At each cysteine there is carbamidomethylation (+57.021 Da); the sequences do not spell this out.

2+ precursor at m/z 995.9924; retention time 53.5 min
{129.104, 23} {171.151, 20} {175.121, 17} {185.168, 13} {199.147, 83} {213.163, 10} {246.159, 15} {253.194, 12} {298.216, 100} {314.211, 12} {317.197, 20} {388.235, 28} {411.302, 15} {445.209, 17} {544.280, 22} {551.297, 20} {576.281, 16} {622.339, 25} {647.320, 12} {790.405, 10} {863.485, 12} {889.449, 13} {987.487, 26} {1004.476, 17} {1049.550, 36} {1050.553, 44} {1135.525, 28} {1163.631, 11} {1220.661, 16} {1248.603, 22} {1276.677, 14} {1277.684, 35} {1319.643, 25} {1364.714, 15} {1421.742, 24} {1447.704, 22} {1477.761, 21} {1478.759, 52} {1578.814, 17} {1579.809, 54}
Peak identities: y1 (175.121) | b4 (445.209) | b5 (544.280) | y5 (576.281) | y6 (647.320) | y8 (889.449) | y9 (1004.476) | y10 (1135.525) | y11 (1248.603) | y12 (1319.643) | y13 (1447.704)
Candidate peptides:
  SDKNVQALMDELAGTENR (99%)
Modifications: none
Calculated mass: 1989.9426 Da
Intensity explained: 21%
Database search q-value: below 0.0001
Order not fixed by the main ion series: S1-N4, E11-L12, G14-N17
Probably co-isolated: VVVITGGSGGLGEQIAYAAAR, charge 2, m/z 995.06; its peaks: b2 (199.147) | y2 (246.159) | b3 (298.216) | y3 (317.197) | y4 (388.235) | b4 (411.302) | y5 (551.297) | y6 (622.339) | y8 (863.485) | y10 (1049.550) | y13 (1276.677) | y16 (1477.761) | y17 (1578.814)

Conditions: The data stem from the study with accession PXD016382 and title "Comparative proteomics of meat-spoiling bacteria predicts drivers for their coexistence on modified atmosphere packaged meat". Recorded for this sample: material: bacterial cells; medium: meat simulation medium; time: exponential growth phase. Protease used: trypsin. Acquired on Q Exactive HF-X with HCD.